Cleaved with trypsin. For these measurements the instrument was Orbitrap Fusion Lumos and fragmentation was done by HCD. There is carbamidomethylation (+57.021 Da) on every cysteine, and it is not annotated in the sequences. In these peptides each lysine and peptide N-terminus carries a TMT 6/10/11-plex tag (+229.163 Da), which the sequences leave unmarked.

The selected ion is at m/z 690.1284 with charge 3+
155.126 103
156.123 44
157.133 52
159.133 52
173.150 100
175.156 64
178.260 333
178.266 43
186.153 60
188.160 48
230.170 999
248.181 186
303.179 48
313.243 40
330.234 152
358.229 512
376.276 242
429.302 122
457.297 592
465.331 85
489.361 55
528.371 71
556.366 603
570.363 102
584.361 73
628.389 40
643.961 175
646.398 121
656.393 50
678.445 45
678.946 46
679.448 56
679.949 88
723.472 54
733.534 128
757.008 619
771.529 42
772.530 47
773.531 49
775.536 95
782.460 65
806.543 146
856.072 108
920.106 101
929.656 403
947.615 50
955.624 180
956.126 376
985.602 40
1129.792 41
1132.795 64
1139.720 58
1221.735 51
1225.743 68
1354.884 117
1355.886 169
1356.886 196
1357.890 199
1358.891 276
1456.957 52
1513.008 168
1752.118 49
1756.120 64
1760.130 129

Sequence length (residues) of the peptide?
A total of 10 residues.

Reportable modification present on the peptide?
No, there is none to report.

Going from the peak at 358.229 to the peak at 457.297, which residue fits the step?
They sit 99.068 apart, and that matches valine (V) (residue mass 99.068).

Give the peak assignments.
230.17 -> tag ion; 330.23 -> a1; 358.23 -> b1; 376.28 -> y1; 429.30 -> a2; 457.30 -> b2; 465.33 -> y4^2; 528.37 -> a3; 556.37 -> b3; 570.36 -> b6^2; 584.36 -> internal PEK; 643.96 -> y5^2; 733.53 -> y2; 757.01 -> y7^2; 782.46 -> b5; 806.54 -> y8^2; 856.07 -> y9^2; 929.66 -> y4; 1139.72 -> b6; 1513.01 -> y7

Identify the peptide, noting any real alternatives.
#1 QVVPEKPVKK - 99%

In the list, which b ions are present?
b1, b2, b3, b5 and b6.

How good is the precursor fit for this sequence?
That is an error of +2.1 ppm, since the calculated m/z is 690.1270.